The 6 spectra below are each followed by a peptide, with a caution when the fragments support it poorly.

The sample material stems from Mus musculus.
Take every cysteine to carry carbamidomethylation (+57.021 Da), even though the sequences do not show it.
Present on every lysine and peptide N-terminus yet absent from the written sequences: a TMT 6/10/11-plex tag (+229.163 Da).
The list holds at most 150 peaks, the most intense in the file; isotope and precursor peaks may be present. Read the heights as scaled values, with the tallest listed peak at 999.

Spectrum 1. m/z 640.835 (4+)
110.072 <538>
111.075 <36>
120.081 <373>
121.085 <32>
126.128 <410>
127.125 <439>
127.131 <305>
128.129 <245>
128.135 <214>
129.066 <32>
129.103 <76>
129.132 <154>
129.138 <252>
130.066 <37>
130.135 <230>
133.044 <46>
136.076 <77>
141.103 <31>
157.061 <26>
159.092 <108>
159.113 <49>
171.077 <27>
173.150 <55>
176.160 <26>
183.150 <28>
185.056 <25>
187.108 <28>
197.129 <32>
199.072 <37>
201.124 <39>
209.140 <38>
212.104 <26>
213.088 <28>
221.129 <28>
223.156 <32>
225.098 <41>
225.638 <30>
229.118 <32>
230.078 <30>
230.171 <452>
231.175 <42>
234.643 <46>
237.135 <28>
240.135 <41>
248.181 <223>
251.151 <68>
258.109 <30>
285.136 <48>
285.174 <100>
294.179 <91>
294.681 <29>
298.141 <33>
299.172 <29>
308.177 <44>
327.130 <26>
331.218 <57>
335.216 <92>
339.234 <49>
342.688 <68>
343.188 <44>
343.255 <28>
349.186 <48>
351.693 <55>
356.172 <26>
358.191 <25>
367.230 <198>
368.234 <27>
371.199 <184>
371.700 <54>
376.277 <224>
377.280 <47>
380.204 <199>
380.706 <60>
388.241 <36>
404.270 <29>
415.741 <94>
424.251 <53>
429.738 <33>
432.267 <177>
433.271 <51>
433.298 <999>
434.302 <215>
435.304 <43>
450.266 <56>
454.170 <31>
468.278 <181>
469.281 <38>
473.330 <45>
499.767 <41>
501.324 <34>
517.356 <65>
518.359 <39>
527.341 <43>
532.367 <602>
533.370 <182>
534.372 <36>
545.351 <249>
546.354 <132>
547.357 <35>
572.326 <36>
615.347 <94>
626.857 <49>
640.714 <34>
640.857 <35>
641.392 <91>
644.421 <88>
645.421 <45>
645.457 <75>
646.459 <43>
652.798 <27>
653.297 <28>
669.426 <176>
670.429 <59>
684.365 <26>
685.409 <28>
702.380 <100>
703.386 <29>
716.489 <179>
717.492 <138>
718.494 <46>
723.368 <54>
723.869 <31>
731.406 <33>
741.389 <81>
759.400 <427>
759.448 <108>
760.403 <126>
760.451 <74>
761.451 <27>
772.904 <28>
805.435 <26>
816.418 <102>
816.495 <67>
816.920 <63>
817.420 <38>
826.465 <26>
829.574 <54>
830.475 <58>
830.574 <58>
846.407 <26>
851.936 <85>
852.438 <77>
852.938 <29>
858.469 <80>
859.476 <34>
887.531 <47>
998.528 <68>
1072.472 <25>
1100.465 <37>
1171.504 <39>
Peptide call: TTLVN[Deamidated]GT[Phospho]LLPT[Phospho]RFHWGK, firm
Chemical formula: C106[13C]8H182N26[15N]2O34P2
Backbone bonds with an ion: 7 of 16
What each peak is:
433.298: y2
110.072: H immonium
230.171: cleaved tag
127.125: tag reporter
126.128: tag reporter
120.081: F immonium
127.131: tag reporter
129.138: tag reporter
545.351: b3
128.129: tag reporter
130.135: tag reporter
376.277: y1
434.302: y2 13C
128.135: tag reporter
432.267: b2
129.132: tag reporter
546.354: b3 13C
159.092: W immonium
759.448: b5
644.421: b4
760.451: b5 13C
517.356: a3
331.218: b1
433.271: b2 13C
377.280: y1 13C
645.421: b4 13C
435.304: y2 13C2
527.341: b3-H2O
231.175: cleaved tag 13C
518.359: a3 13C
111.075: H immonium 13C
547.357: b3 13C2
121.085: F immonium 13C
404.270: a2
761.451: b5 13C2

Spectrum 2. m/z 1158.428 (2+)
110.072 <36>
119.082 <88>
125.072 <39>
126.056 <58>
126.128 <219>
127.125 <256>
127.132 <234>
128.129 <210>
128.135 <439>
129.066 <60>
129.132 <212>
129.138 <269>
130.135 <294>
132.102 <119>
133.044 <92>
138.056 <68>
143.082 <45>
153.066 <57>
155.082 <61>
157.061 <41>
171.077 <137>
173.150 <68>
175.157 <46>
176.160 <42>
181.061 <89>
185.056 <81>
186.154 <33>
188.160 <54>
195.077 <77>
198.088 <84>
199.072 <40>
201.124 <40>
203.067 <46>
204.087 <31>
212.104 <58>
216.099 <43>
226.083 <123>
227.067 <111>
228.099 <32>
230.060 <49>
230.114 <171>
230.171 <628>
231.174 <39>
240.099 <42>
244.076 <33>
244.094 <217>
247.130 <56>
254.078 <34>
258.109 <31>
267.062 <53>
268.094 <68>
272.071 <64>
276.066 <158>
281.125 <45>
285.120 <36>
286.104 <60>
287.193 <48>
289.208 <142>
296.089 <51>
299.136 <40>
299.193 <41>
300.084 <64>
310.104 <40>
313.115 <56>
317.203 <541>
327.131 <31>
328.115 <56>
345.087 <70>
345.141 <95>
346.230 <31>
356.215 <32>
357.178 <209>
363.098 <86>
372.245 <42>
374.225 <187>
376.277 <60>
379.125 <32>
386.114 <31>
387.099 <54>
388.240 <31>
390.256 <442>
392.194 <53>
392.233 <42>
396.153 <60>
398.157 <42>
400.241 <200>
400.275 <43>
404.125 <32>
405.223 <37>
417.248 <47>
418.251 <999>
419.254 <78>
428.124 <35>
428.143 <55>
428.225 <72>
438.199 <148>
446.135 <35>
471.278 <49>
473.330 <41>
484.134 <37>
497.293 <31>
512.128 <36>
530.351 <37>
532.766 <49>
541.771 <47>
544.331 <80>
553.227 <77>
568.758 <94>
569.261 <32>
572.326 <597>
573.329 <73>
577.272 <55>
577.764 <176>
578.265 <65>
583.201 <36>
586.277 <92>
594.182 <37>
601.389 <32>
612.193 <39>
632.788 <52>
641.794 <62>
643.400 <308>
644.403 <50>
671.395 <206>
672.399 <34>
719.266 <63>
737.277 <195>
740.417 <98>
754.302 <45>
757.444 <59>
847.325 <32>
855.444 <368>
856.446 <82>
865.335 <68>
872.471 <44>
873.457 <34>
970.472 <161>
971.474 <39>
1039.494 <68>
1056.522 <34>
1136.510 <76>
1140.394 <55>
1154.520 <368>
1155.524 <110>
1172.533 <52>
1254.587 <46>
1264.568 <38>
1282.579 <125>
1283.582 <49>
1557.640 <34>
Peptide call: STPGVS[Phospho]DDSDQCDS[Phospho]TQDI, fair; STPGVS[Phospho]DDSDQCDST[Phospho]QDI, speculative
Same sequence; the site is what is uncertain.
Protein: Dysbindin (Dtnbp1, Q91WZ8)
Organism: Mus musculus
What each peak is (best match):
418.251: b2
230.171: cleaved tag
572.326: b4
317.203: b1
390.256: a2
128.135: tag reporter
855.444: b7-H3PO4
643.400: a5
130.135: tag reporter
129.138: tag reporter
127.125: tag reporter
127.132: tag reporter
126.128: tag reporter
129.132: tag reporter
128.129: tag reporter
357.178: y3-H2O
671.395: b5
400.241: b2-H2O
970.472: b8-H3PO4
289.208: a1
132.102: y1
740.417: b6-H3PO4
345.141: int TQD
133.044: C(cam) immonium
856.446: b7-H3PO4 13C
544.331: a4
419.254: b2 13C
573.329: b4 13C
247.130: y2
1172.533: b10-H3PO4
644.403: a5 13C
231.174: cleaved tag 13C
971.474: b8-H3PO4 13C
672.399: b5 13C
404.125: int DQC
327.131: int TQD-H2O
497.293: b3-H2O

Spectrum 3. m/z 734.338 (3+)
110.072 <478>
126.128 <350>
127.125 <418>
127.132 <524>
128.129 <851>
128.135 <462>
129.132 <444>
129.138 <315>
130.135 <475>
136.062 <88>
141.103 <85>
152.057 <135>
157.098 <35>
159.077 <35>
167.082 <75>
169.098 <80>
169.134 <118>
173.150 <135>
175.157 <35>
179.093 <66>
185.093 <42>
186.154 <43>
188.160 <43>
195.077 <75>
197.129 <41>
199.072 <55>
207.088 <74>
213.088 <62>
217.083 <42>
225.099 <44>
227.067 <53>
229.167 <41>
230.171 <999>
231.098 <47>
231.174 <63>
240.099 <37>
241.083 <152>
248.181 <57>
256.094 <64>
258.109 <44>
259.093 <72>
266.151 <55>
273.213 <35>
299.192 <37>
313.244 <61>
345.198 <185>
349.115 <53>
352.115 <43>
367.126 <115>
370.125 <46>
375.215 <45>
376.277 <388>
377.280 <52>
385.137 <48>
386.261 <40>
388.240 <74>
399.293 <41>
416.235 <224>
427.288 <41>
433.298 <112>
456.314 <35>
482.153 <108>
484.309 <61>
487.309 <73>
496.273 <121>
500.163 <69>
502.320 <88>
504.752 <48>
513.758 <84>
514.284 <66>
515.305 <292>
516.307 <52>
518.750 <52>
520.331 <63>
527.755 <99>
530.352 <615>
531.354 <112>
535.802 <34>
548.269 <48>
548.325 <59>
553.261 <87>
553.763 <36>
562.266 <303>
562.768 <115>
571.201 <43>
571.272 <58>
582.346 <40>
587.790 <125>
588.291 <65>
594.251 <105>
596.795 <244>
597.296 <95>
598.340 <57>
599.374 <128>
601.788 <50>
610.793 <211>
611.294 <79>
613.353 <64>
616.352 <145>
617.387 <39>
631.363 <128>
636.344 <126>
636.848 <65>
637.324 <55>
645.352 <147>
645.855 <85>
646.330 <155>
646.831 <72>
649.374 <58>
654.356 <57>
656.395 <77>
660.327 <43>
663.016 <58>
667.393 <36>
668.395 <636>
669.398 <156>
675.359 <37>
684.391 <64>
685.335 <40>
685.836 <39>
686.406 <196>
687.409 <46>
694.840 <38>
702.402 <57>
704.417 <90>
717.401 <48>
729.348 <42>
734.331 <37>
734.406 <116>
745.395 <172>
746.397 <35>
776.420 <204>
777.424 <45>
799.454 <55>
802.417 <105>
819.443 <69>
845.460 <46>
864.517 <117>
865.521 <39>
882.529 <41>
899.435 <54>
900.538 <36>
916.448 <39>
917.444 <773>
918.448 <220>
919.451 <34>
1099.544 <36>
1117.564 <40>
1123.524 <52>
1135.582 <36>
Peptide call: unknown

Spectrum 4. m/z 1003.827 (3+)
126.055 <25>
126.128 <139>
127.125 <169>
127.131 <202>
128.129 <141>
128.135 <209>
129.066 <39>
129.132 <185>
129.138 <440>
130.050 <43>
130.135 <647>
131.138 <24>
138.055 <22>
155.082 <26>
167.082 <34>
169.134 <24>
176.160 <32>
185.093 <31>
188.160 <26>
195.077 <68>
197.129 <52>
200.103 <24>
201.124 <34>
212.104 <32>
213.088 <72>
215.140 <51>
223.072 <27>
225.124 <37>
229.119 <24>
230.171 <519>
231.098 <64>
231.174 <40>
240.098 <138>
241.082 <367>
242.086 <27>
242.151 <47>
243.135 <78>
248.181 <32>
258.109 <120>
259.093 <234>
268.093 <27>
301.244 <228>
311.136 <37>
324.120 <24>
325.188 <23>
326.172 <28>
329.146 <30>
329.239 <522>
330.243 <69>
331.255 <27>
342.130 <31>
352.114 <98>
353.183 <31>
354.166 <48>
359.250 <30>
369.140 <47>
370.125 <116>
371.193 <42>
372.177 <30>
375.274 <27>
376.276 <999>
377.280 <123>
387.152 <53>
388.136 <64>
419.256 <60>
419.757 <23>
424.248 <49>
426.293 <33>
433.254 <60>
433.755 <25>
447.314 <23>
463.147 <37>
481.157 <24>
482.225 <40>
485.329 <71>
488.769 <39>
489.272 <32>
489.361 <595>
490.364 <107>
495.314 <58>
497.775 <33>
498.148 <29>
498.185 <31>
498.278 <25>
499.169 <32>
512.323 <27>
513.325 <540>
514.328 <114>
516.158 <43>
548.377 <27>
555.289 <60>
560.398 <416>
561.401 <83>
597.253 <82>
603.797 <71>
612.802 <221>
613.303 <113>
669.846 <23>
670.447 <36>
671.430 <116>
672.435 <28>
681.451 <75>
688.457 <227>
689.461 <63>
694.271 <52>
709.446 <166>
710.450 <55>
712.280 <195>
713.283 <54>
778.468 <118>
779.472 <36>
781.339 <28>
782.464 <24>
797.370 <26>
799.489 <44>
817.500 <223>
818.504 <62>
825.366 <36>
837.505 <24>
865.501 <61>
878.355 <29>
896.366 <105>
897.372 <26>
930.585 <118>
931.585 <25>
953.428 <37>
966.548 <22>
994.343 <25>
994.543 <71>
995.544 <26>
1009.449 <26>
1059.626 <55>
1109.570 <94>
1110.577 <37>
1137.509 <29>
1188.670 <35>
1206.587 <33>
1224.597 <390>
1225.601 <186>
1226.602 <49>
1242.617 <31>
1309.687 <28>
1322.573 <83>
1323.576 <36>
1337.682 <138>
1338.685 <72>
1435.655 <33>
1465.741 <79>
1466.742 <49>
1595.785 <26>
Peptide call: not identified

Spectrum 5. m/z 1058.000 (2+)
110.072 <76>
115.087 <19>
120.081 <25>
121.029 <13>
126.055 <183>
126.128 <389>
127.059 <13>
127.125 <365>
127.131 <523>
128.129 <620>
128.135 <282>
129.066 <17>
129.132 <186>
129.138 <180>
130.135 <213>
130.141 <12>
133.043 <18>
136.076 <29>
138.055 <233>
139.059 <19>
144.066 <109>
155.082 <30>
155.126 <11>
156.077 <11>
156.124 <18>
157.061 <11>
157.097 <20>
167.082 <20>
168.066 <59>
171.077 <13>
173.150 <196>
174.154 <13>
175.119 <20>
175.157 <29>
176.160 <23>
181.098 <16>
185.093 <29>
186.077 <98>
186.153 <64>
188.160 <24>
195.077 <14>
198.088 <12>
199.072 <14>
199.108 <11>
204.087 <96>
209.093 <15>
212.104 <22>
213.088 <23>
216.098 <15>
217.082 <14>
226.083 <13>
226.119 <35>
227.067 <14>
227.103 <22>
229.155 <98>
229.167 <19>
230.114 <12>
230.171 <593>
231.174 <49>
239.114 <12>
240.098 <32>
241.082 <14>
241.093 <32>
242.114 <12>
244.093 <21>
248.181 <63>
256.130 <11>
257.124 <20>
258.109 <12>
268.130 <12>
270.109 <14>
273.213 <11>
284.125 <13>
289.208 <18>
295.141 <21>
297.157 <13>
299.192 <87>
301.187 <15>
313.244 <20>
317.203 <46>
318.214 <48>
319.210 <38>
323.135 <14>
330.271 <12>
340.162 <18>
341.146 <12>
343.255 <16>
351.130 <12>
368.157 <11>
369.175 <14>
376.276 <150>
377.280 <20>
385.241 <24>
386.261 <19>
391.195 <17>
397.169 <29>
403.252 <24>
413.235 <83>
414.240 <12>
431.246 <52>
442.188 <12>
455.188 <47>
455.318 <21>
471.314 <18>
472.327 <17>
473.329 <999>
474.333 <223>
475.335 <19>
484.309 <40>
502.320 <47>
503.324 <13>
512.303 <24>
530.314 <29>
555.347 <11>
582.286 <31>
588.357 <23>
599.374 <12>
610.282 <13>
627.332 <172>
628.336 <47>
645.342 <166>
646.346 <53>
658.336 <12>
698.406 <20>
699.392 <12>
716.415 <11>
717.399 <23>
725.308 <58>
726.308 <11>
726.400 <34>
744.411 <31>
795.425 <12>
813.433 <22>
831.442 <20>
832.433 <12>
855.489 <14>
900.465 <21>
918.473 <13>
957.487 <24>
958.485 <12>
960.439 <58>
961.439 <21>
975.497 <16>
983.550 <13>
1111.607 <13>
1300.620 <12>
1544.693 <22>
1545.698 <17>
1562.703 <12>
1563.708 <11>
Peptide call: SNVDVSS[Phospho]GVEDEDPK, fair; SNVDVS[Phospho]SGVEDEDPK, speculative
Same sequence; the site is what is uncertain.
Protein: Membrane-associated phosphatidylinositol transfer protein 3 (Pitpnm3, Q3UHE1)
Organism: Mus musculus
What each peak is (best match):
473.329: y2
128.129: tag reporter
230.171: cleaved tag
127.131: tag reporter
126.128: tag reporter
127.125: tag reporter
128.135: tag reporter
474.333: y2 13C
130.135: tag reporter
129.132: tag reporter
129.138: tag reporter
627.332: b4-H2O
645.342: b4
376.276: y1
413.235: b2-H2O
646.346: b4 13C
431.246: b2
231.174: cleaved tag 13C
502.320: a3
628.336: b4-H2O 13C
317.203: b1
726.400: b5-H2O
744.411: b5
530.314: b3
403.252: a2
512.303: b3-H2O
957.487: b8-H3PO4
588.357: y3
717.399: y4
813.433: b6-H2O
1544.693: b13-H3PO4
455.318: y2-H2O
900.465: b7-H3PO4
377.280: y1 13C
831.442: b6
475.335: y2 13C2
289.208: a1
1545.698: b13-H3PO4 13C
503.324: a3 13C
832.433: y5
958.485: b8-H3PO4 13C
130.141: tag reporter
1300.620: b11-H3PO4
414.240: b2-H2O 13C
699.392: y4-H2O
716.415: a5

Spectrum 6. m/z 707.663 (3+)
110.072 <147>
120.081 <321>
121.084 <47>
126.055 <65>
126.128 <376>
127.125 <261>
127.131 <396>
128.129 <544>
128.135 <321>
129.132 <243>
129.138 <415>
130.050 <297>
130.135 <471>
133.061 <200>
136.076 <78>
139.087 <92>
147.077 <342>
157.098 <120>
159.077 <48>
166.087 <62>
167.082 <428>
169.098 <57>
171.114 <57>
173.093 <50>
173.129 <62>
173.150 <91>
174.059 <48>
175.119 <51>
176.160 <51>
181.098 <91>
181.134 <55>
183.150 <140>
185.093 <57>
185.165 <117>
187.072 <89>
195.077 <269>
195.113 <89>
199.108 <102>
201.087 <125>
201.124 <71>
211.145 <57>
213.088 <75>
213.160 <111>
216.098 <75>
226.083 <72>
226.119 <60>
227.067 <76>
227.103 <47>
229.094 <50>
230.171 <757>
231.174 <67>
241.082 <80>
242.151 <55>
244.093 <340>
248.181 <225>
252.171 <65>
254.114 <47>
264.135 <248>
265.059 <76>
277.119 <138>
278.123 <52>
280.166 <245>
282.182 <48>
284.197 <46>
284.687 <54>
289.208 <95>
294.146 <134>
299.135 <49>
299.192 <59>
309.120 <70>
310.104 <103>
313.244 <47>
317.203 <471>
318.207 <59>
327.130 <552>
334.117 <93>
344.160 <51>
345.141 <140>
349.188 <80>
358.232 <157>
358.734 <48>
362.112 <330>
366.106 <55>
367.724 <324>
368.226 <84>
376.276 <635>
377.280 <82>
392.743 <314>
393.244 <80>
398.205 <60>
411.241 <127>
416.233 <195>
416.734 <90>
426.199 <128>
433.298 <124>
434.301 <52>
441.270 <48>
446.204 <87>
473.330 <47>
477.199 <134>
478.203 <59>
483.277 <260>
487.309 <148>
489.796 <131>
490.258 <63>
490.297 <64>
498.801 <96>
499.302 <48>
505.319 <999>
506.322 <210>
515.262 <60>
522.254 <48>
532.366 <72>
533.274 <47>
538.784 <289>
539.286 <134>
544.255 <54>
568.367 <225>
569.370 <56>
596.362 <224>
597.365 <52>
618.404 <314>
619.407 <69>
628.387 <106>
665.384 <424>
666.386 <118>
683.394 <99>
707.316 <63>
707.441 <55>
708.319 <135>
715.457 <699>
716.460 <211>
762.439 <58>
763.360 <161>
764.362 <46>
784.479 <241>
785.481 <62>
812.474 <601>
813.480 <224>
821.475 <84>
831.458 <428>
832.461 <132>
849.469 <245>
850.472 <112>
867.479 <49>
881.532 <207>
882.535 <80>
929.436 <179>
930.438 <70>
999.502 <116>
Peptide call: SPS[Phospho]LSPS[Phospho]PPS[Phospho]PIEK, tentative; SPS[Phospho]LS[Phospho]PSPPS[Phospho]PIEK, speculative; SPSLS[Phospho]PS[Phospho]PPS[Phospho]PIEK, speculative
Same sequence; the site is what is uncertain.
Protein: Microtubule-associated protein 1B (Map1b, P14873)
Organism: Mus musculus
What each peak is (best match):
505.319: y2
230.171: cleaved tag
715.457: y4
376.276: y1
128.129: tag reporter
317.203: b1
130.135: tag reporter
129.138: tag reporter
127.131: tag reporter
126.128: tag reporter
362.112: int PS[Phospho]P
128.135: tag reporter
392.743: y5-H3PO4^2
618.404: y3
538.784: y7^2
127.125: tag reporter
483.277: b3-H3PO4
129.132: tag reporter
784.479: y5-H3PO4
596.362: b4-H3PO4
716.460: y4 13C
506.322: y2 13C
881.532: y6-H3PO4
763.360: b5-H2O
358.232: y4^2
487.309: y2-H2O
539.286: y7^2 13C
489.796: y7-H3PO4^2
683.394: b5-H3PO4
289.208: a1
377.280: y1 13C
393.244: y5-H3PO4^2 13C
882.535: y6-H3PO4 13C
619.407: y3 13C
231.174: cleaved tag 13C
490.297: y7-H3PO4^2 13C
490.258: y6^2
785.481: y5-H3PO4 13C
318.207: b1 13C
597.365: b4-H3PO4 13C
358.734: y4^2 13C
441.270: y6-H3PO4^2
764.362: b5-H2O 13C